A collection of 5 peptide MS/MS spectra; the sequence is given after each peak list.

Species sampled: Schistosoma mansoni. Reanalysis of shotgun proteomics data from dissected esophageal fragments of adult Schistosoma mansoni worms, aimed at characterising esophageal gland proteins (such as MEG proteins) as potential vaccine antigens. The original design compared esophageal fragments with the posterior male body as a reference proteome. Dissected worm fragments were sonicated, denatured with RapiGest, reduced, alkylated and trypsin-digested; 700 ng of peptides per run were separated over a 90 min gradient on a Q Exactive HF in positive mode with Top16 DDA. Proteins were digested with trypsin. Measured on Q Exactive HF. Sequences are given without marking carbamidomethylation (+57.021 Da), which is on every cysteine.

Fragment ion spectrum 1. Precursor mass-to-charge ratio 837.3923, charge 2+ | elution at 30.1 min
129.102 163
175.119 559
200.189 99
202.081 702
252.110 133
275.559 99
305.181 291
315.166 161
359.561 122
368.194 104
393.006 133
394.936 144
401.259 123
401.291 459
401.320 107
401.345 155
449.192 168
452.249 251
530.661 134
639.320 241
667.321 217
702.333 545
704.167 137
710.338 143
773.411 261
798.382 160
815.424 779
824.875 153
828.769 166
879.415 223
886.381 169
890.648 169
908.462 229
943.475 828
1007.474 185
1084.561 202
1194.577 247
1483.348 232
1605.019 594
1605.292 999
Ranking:
1. SNLTNHQLAM(ox)VCNR (99%)
Mods: oxidation on M10; Cleavages seen: 7 of 13; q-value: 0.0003; Protein match: Calcium-transporting ATPase (SMA1, Q27779); Residues: 465-478
Peak identities:
175.119: y1
449.192: y3
879.415: y7
1007.474: y8
202.081: b2
315.166: b3
667.321: b6
908.462: b8
702.333: y6-CH4SO
815.424: y7-CH4SO
943.475: y8-CH4SO
1194.577: y10-CH4SO
639.320: a6

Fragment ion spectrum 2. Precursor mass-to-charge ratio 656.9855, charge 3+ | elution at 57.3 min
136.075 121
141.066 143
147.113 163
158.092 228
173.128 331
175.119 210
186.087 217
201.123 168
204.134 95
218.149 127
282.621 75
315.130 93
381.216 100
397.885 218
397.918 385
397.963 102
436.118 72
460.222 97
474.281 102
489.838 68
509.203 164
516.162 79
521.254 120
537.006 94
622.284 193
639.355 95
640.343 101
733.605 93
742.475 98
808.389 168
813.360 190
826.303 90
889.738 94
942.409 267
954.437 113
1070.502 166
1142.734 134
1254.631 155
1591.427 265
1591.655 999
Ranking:
1. NAESAIEALKEYESDTAK (99%)
Mods: none; Cleavages seen: 9 of 17; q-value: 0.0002; Protein match: Calcium-transporting ATPase (SMA1, Q27779); Residues: 112-129
Peak identities:
147.113: y1
218.149: y2
521.254: y5
813.360: y7
942.409: y8
1070.502: y9
1254.631: y11
186.087: b2
315.130: b3
201.123: y2-NH3
158.092: a2
136.075: immonium Y

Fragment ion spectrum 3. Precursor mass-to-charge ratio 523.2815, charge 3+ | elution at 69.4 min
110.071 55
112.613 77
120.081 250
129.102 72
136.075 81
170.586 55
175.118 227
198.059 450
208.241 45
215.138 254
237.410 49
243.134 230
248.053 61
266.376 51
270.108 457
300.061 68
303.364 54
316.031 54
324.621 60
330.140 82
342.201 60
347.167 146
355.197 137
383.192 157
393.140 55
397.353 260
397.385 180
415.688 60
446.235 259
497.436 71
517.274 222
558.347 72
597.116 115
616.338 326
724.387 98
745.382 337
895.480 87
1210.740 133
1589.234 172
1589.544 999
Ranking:
1. ELVPGDIVEVAVGDR (99%)
Mods: none; Cleavages seen: 9 of 14; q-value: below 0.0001; Protein match: Calcium-transporting ATPase (SMA1, Q27779); Residues: 145-159
Peak identities:
175.118: y1
347.167: y3
446.235: y4
517.274: y5
616.338: y6
745.382: y7
243.134: b2
342.201: b3
724.387: b7
330.140: y3-NH3
215.138: a2
270.108: int(PGD)
383.192: int(PGDI)

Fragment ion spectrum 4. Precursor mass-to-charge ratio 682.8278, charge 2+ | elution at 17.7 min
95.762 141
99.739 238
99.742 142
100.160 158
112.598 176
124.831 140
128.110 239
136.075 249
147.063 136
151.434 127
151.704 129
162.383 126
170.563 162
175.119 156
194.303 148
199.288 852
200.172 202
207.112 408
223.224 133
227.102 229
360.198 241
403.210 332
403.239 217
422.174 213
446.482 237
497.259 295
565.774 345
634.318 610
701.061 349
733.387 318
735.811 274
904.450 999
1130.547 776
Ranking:
1. YAPEGNVHHQGR (99%)
Mods: none; Cleavages seen: 7 of 11; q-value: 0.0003; Protein match: Calcium-transporting ATPase (SMA1, Q27779); Residues: 394-405
Peak identities:
175.119: y1
360.198: y3
497.259: y4
634.318: y5
733.387: y6
904.450: y8
1130.547: y10
565.774: y10^2
207.112: a2
227.102: int(PE)
136.075: immonium Y

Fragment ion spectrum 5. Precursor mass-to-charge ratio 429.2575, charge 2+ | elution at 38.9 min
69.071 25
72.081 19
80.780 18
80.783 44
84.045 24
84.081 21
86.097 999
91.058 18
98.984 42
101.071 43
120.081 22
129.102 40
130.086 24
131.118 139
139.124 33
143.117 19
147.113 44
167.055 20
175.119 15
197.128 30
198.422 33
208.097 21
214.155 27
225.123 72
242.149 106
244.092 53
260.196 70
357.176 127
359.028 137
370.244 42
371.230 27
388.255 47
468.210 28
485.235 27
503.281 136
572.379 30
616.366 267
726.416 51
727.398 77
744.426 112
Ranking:
1. LQIDQLK (90%)
Mods: none; Cleavages seen: 6 of 6
Peak identities:
147.113: y1
260.196: y2
388.255: y3
503.281: y4
616.366: y5
744.426: y6
242.149: b2
129.102: y1-H2O
130.086: y1-NH3
370.244: y3-H2O
371.230: y3-NH3
726.416: y6-H2O
727.398: y6-NH3
225.123: b2-NH3
214.155: a2
244.092: int(DQ)
357.176: int(QID)
485.235: int(QIDQ)
84.045: immonium Q-NH3
84.081: immonium K-NH3
86.097: immonium L/I
101.071: immonium Q